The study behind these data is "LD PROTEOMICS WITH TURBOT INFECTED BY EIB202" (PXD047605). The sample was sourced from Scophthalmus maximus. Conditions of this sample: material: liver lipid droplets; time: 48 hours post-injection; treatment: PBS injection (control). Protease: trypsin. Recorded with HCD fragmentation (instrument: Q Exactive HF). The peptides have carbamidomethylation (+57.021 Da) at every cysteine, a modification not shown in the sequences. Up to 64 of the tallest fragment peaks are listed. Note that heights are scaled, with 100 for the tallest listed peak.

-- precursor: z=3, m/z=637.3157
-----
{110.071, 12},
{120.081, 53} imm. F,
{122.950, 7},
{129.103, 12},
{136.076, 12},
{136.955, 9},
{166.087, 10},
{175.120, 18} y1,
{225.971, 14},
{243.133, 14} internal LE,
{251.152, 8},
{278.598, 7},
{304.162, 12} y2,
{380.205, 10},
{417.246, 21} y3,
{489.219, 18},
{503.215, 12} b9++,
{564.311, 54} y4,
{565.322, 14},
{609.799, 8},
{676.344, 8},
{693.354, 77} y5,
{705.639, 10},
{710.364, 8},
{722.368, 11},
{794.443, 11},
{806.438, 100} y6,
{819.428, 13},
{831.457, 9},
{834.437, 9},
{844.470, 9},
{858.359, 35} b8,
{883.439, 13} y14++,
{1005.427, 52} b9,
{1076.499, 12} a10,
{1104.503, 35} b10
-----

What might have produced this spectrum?
* GSESRPEDFVLEFLER (very high)

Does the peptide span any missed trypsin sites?
The peptide contains none.

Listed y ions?
y1, y2, y3, y4, y5, y6 and y14.

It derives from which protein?
RAD50-interacting protein 1 (rint1, A0A8D2ZJ46), residues 90 to 105; the same sequence is also encoded elsewhere (other genes: 2).